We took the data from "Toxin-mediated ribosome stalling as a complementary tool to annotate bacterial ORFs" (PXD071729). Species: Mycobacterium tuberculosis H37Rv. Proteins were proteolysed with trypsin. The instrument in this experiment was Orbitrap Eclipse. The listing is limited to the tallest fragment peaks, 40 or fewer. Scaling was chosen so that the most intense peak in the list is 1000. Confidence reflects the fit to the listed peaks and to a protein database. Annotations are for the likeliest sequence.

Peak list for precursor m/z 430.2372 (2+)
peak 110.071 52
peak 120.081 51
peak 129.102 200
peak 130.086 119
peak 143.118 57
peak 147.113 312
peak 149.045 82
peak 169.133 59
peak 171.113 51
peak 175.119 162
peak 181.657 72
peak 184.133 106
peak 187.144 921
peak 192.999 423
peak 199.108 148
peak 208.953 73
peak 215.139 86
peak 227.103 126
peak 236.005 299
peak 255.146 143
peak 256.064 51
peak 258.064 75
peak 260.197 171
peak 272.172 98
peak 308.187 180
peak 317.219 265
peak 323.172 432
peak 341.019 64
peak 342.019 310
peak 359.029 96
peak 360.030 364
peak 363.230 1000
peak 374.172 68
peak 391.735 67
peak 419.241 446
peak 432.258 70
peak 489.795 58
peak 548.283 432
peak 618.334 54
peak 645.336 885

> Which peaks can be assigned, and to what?
120.081: immonium F, 175.119: y1, 187.144: a2, 199.108: internal PE-CO, 215.139: b2, 227.103: internal PE, 255.146: y2-NH3, 272.172: y2, 323.172: y5++, 374.172: internal PEF, 419.241: y3, 548.283: y4, 645.336: y5

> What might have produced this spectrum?
TLPEFPR
ID confidence: 99%

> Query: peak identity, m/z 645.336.
The identity of the m/z 645.336 peak is y5: the last 5 residues (PEFPR), charge 1+.

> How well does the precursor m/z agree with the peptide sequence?
m/z (calc) = 430.2373; error = -0.1 ppm.

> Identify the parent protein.
3-phosphoshikimate 1-carboxyvinyltransferase (aroA, P9WPY5), residues 411 to 417.